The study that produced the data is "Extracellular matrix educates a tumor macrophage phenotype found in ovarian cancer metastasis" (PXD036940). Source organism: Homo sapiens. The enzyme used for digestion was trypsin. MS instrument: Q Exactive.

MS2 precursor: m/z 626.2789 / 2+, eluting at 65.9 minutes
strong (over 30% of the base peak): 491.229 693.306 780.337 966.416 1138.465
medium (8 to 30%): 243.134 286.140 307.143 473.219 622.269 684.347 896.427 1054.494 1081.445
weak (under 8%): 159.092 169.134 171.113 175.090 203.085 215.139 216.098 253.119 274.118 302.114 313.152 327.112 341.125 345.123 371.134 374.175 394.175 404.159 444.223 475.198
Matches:
  LGN[+0.9840]WSAMPSC[+57.0215]K: 99%
Theoretical neutral mass: 1250.5424 Da
Source protein: Beta-2-glycoprotein 1 (APOH, P02749)
Neutral mass: 1250.543 Da
Order not shown by the fragments: C10-K11
What each peak is:
* 159.092 = immonium W
* 171.113 = b2
* 175.090 = AM-CO internal
* 203.085 = AM internal
* 274.118 = WS internal
* 286.140 = b3
* 302.114 = N[+0.9840]W internal
* 307.143 = y2
* 327.112 = PSC[+57.0215]-H2O internal
* 345.123 = PSC[+57.0215] internal
* 394.175 = y3
* 473.219 = y4-H2O
* 475.198 = y8-NH3++
* 491.229 = y4
* 622.269 = y5
* 693.306 = y6
* 780.337 = y7
* 966.416 = y8
* 1081.445 = y9
* 1138.465 = y10